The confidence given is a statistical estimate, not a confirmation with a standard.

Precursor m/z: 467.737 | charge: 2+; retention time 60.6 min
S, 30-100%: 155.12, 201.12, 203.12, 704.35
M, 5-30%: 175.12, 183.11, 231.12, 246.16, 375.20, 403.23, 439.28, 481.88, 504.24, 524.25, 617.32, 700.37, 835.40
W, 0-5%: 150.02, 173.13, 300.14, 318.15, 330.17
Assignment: VMSLEEAR (confident)
PTMs: none
Theoretical neutral mass: 933.4590 Da
Matched intensity: 77%
Bonds covered: 7 of 7
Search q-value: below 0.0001
Source protein: DNA polymerase III subunit alpha (dnaE, Q9HXZ1)
Protein's organism: Pseudomonas aeruginosa
Observed mass: 933.459 Da
Stretches of unproven order: none
Peak labels:
m/z 175.12: y_1
m/z 246.16: y_2
m/z 375.20: y_3
m/z 504.24: y_4
m/z 617.32: y_5
m/z 704.35: y_6
m/z 835.40: y_7
m/z 231.12: b_2
m/z 318.15: b_3
m/z 300.14: b_3-H2O
m/z 203.12: a_2
m/z 173.13: int SL-CO
m/z 183.11: int SL-H2O
m/z 201.12: int SL
m/z 330.17: int SLE

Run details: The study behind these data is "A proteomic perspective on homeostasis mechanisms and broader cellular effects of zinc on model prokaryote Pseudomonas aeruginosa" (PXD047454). In terms of species, the sample is from Pseudomonas aeruginosa PAO1. The sample: material: cells; medium: M9 minimal medium; time: 16 h (mid-log phase). Proteolysis was carried out with trypsin. The measurements were made on Q Exactive.